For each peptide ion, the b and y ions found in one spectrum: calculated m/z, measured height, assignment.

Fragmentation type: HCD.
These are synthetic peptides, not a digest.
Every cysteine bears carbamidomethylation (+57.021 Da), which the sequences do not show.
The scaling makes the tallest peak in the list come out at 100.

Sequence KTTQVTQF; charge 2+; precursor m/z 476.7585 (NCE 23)
166.0863 / 100 y1
230.1499 / 6 b2
294.1448 / 31 y2
330.1898 / 20 b6²⁺
394.2191 / 8 b7²⁺
395.1925 / 26 y3
459.2562 / 41 b4
558.3246 / 92 b5
659.3723 / 57 b6
787.4308 / 95 b7

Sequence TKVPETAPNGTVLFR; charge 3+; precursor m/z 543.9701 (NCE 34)
175.1190 / 52 y1
230.1499 / 46 b2
322.1874 / 30 y2
328.6843 / 4 b6²⁺
329.2183 / 54 b3
364.2029 / 3 b7²⁺
435.2714 / 68 y3
452.2560 / 60 y8²⁺
498.2614 / 11 b10²⁺
534.3398 / 71 y4
555.3137 / 7 b5
635.3875 / 28 y5
651.3461 / 8 y12²⁺
656.3614 / 21 b6
692.4090 / 77 y6
727.3985 / 48 b7
728.3958 / 14 b14²⁺
806.4519 / 83 y7
824.4512 / 3 b8
903.5047 / 100 y8
974.5418 / 4 y9
1075.5895 / 5 y10
1204.6321 / 4 y11

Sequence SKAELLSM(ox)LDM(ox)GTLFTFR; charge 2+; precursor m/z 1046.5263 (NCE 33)
175.1190 / 68 y1
216.1343 / 76 b2
287.1714 / 52 b3
322.1874 / 28 y2
416.2140 / 50 b4
423.2350 / 44 y3
529.2980 / 100 b5
570.3035 / 48 y4
642.3821 / 80 b6
683.3875 / 36 y5
729.4141 / 20 b7
784.4352 / 22 y6
841.4567 / 54 y7
988.4921 / 66 y8
1103.5190 / 46 y9
1216.6030 / 40 y10
1363.6384 / 16 y11
1450.6705 / 86 y12
1563.7545 / 32 y13

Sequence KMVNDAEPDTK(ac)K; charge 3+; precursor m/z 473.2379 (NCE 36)
147.1128 / 9 y1
237.1307 / 2 b4²⁺
260.1427 / 8 b2
294.6441 / 5 b5²⁺
315.6765 / 64 y5²⁺
317.2183 / 44 y2
359.2112 / 15 b3
418.2660 / 49 y3
473.2541 / 12 b4
533.2930 / 58 y4
588.2810 / 80 b5
630.3457 / 100 y5
659.3181 / 25 b6
788.3607 / 5 b7

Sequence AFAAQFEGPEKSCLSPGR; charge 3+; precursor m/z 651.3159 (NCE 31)
175.1190 / 7 y1
219.1128 / 62 b2
290.1499 / 40 b3
329.1932 / 19 y3
361.1870 / 4 b4
416.2252 / 17 y4
452.7371 / 11 y8²⁺
489.2456 / 4 b5
529.3093 / 9 y5
565.7848 / 17 y10²⁺
594.2955 / 60 y11²⁺
658.8168 / 25 y12²⁺
689.3399 / 12 y6
732.3510 / 64 y13²⁺
776.3719 / 30 y7
796.3803 / 28 y14²⁺
812.3772 / 2 b15²⁺
831.8989 / 58 y15²⁺
867.4174 / 100 y16²⁺
904.4669 / 13 y8
940.9516 / 3 y17²⁺
1130.5623 / 12 y10
1187.5837 / 23 y11
1316.6263 / 9 y12
1463.6947 / 3 y13

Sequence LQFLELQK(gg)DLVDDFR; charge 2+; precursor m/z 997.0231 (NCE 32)
175.1190 / 11 y1
242.1499 / 94 b2
322.1874 / 100 y2
389.2183 / 67 b3
437.2143 / 30 y3
502.3024 / 10 b4
552.2413 / 32 y4
631.3450 / 21 b5
651.3097 / 22 y5
681.8542 / 9 y10²⁺
744.4291 / 10 b6
746.3755 / 4 y11²⁺
764.3937 / 34 y6
876.4518 / 11 y13²⁺
879.4207 / 45 y7
1114.6255 / 4 b8
1121.5586 / 58 y8
1229.6525 / 4 b9
1249.6172 / 60 y9
1362.7012 / 70 y10
1491.7438 / 56 y11
1604.8279 / 27 y12
1751.8962 / 16 y13

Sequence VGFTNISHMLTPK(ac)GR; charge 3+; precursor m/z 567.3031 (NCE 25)
157.0972 / 7 b2
250.1530 / 5 y4²⁺
300.6768 / 3 y5²⁺
304.1656 / 3 b3
428.7192 / 1 b8²⁺
491.2686 / 4 y8²⁺
499.2987 / 21 y4
534.7845 / 8 y9²⁺
550.7815 / 3 b10²⁺
591.3266 / 4 y10²⁺
600.3464 / 10 y5
601.3054 / 4 b11²⁺
648.3481 / 20 y11²⁺
698.8719 / 45 y12²⁺
713.4304 / 5 y6
772.4061 / 40 y13²⁺
800.9169 / 100 y14²⁺
844.4709 / 4 y7
1068.5619 / 1 y9

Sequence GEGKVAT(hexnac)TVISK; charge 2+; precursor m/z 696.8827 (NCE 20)
147.1128 / 2 y1
234.1448 / 14 y2
347.2289 / 3 y3
372.1878 / 15 b4
471.2562 / 23 b5
542.2933 / 9 b6
603.8506 / 100 y10²⁺
668.3719 / 2 y11²⁺
851.4720 / 10 y6
922.5092 / 25 y7
1021.5776 / 30 y8
1159.6205 / 6 b10

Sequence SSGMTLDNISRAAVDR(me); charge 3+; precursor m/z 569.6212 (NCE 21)
175.0713 / 20 b2
189.1346 / 2 y1
232.0928 / 10 b3
351.2063 / 2 y6²⁺
363.1333 / 9 b4
394.7223 / 4 y7²⁺
403.2299 / 4 y3
451.2643 / 2 y8²⁺
464.1810 / 5 b5
508.2858 / 5 y9²⁺
545.3042 / 1 y5
565.7993 / 30 y10²⁺
577.2650 / 3 b6
581.7797 / 2 b11²⁺
617.2982 / 2 b12²⁺
622.3413 / 38 y11²⁺
672.8651 / 100 y12²⁺
692.2920 / 3 b7
738.3854 / 16 y13²⁺
766.8961 / 85 y14²⁺
810.4121 / 7 y15²⁺

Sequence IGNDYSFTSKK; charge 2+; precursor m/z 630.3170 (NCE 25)
147.1128 / 10 y1
171.1128 / 15 b2
275.2078 / 3 y2
285.1557 / 13 b3
362.2398 / 7 y3
400.1827 / 27 b4
430.7292 / 2 y7²⁺
463.2875 / 8 y4
488.2427 / 2 y8²⁺
545.2642 / 62 y9²⁺
563.2460 / 5 b5
573.7749 / 100 y10²⁺
610.3559 / 12 y5
650.2780 / 1 b6
697.3879 / 36 y6
797.3464 / 1 b7
860.4512 / 36 y7
898.3941 / 1 b8
975.4782 / 21 y8
1089.5211 / 16 y9
1113.5211 / 6 b10
1146.5426 / 38 y10

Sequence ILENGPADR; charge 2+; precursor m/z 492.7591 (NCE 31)
175.1190 / 12 y1
227.1754 / 29 b2
229.6215 / 2 y4²⁺
258.1323 / 2 y5²⁺
290.1459 / 5 y2
356.2180 / 3 b3
361.1830 / 3 y3
436.2170 / 2 y8²⁺
458.2358 / 12 y4
470.2609 / 1 b4
515.2573 / 23 y5
629.3002 / 48 y6
758.3428 / 100 y7
871.4268 / 27 y8

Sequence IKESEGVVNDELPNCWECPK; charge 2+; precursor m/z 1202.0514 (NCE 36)
147.1128 / 12 y1
242.1863 / 17 b2
244.1656 / 49 y2
371.2289 / 21 b3
404.1962 / 59 y3
533.2388 / 19 y4
587.3035 / 5 b5
644.3250 / 6 b6
719.3181 / 17 y5
743.3934 / 13 b7
842.4618 / 9 b8
879.3488 / 15 y6
1000.4569 / 4 b17²⁺
1071.5317 / 6 b10
1090.4445 / 100 y8
1200.5742 / 5 b11
1203.5286 / 8 y9
1313.6583 / 5 b12
1332.5712 / 7 y10
1447.5980 / 5 y11
1660.7094 / 7 y13

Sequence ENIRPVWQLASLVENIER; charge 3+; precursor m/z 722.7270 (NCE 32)
175.1190 / 24 y1
244.0928 / 10 b2
304.1616 / 8 y2
357.1768 / 4 b3
380.2034 / 3 y6²⁺
417.2456 / 5 y3
436.7455 / 2 y7²⁺
448.2429 / 9 b7²⁺
480.2614 / 1 y8²⁺
512.2722 / 73 b8²⁺
513.2780 / 21 b4
531.2885 / 33 y4
568.8142 / 37 b9²⁺
604.3328 / 14 b10²⁺
647.8488 / 8 b11²⁺
660.3311 / 71 y5
704.3908 / 2 b12²⁺
709.3992 / 28 b6
759.3995 / 100 y6
872.4836 / 31 y7
895.4785 / 38 b7
905.5021 / 1 y15²⁺
959.5156 / 94 y8
962.0442 / 3 y16²⁺
996.5311 / 4 b17²⁺
1023.5370 / 60 b8
1030.5527 / 57 y9
1136.6211 / 11 b9
1143.6368 / 23 y10
1207.6582 / 7 b10
1271.6954 / 2 y11
1294.6902 / 6 b11
1407.7743 / 2 b12

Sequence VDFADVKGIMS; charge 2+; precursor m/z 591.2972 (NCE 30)
106.0499 / 31 y1
215.1026 / 100 b2
237.0903 / 59 y2
362.1711 / 36 b3
407.1959 / 3 y4
433.2082 / 19 b4
484.2495 / 11 y9²⁺
535.2908 / 41 y5
548.2351 / 23 b5
634.3593 / 31 y6
647.3035 / 13 b6
749.3862 / 74 y7
775.3985 / 4 b7
820.4233 / 73 y8
832.4199 / 28 b8
945.5040 / 51 b9
967.4918 / 52 y9
1076.5444 / 4 b10
1082.5187 / 32 y10